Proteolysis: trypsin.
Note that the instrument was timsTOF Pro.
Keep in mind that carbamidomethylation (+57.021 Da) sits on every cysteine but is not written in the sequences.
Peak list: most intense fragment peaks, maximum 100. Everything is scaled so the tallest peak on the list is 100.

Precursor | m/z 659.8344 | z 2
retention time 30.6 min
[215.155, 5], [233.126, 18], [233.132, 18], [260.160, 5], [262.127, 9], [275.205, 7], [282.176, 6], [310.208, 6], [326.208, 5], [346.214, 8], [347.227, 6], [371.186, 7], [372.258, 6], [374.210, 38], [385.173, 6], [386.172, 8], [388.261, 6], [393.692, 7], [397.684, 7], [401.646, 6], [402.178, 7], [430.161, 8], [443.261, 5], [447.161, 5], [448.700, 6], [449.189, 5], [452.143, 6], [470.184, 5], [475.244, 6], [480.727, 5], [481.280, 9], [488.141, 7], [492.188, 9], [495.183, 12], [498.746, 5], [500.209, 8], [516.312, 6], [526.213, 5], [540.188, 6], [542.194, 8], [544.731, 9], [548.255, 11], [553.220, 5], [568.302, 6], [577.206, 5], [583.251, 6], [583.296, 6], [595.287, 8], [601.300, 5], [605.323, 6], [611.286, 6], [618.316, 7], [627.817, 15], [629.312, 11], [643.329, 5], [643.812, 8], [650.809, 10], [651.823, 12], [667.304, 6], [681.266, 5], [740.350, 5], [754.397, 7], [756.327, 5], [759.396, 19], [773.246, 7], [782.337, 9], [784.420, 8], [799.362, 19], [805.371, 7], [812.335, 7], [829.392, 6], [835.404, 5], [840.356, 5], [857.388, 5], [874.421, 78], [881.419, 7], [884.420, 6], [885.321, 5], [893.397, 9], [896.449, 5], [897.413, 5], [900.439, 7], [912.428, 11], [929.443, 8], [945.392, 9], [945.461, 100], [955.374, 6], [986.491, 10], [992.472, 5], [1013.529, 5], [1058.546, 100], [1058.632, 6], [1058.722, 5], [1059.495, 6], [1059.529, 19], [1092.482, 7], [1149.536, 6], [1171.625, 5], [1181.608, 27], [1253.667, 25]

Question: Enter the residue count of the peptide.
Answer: 11 amino acid residues.

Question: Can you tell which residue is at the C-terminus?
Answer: Lysine, symbol K.

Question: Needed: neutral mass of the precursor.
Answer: Evaluating 2 × (m/z − 1.00728) gives 1317.654 Da.

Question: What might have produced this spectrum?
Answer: M[+15.9949]ILADNEQQLK (confidence 99%)

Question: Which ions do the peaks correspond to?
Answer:
y(9)	1058.546
y(8)	945.461
y(7)	874.421
b(3)	374.210
y(6)	759.396
a(2)	233.132
a(3)	346.214
NEQQ internal	500.209
y(4)	516.312
y(7)-NH3	857.388
y(10)	1171.625

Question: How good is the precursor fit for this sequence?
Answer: Error in ppm: -4.2 (calculated m/z 659.8372).

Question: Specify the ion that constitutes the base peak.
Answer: m/z 1058.546 represents y(9), namely the last 9 residues (LADNEQQLK), charge 1+.

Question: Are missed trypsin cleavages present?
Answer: No missed cleavages.